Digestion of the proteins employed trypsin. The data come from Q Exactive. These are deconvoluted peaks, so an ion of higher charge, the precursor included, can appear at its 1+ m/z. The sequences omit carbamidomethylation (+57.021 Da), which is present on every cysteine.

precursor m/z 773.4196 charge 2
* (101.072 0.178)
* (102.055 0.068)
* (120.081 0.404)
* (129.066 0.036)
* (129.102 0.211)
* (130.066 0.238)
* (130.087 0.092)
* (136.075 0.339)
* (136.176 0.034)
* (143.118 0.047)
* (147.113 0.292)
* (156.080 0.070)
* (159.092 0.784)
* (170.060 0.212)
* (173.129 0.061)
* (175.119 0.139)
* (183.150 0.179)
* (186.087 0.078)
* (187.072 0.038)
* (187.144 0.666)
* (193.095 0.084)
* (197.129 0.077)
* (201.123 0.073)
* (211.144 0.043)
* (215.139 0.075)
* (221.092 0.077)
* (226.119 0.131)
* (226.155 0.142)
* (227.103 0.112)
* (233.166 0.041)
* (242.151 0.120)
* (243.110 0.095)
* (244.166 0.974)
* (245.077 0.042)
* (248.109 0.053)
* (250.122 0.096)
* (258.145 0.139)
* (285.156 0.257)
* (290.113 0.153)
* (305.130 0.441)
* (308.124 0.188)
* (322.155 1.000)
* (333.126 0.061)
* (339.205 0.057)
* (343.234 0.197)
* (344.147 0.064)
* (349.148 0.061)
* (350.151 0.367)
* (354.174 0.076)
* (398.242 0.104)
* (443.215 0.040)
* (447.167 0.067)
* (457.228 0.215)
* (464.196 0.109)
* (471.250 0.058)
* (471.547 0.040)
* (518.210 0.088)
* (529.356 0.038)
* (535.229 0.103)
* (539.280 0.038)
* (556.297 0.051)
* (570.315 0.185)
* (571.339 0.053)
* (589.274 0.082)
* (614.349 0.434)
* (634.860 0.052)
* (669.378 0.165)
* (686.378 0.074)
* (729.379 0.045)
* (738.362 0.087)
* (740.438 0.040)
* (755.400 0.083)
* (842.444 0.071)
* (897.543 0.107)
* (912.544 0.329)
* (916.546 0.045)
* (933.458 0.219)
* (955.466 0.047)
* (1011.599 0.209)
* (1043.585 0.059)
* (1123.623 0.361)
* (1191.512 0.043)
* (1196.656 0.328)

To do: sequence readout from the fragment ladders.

The precursor's neutral mass is 1544.825 Da, given m/z 773.4196 and charge 2+.

Beginning at water plus a proton (19.018), read the y ions from the C-terminus:
y1 147.113: +128.095 = K
y2 244.166: +97.053 = P
y3 343.234: +99.068 = V
y5 571.339: +228.105 = tentatively D + L/I, or E + V, or M + P, or N + N, order unknown
y6 686.378: +115.039 = D
y8 912.544: +226.166 = possibly L/I + L/I
y9 1011.599: +99.055 = V
Intact peptide (MH+) less the final y ion: 534.23 = residues left unassigned

Take a proton (1.007) as the start and read the b series from the N-terminus:
b2 350.151: +349.144 = tentatively W + Y, order unknown
b3 464.196: +114.045 = N
b4 535.229: +71.033 = A

Result: <gap 349.144>NAV<gap 226.166>D<gap 228.105>VPK, incomplete where a mass is shown.

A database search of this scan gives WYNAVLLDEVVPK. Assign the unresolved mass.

Gap 349.144 -> WY (349.143)
Gap 226.166 -> LL (226.168)
Gap 228.105 -> EV (228.111)
The peptide's calculated mass is 1544.824 Da.

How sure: near certain
Peak identities:
mz,ion
147.113,y1 +K
244.166,y2 +P
343.234,y3 +V
571.339,y5 +EV
686.378,y6 +D
912.544,y8 +LL
1011.599,y9 +V
350.151,b2 +WY
464.196,b3 +N
535.229,b4 +A
129.102,y1-H2O
130.087,y1-NH3
226.155,y2-H2O
447.167,b3-NH3
518.210,b4-NH3
729.379,b6-H2O
842.444,b7-H2O
322.155,a2
285.156,internal-NAV
344.147,internal-DEV
349.148,internal-YNA
398.242,internal-NAVL
443.215,internal-DEVV
457.228,internal-LDEV
102.055,Imm-E
136.075,Imm-Y
159.092,Imm-W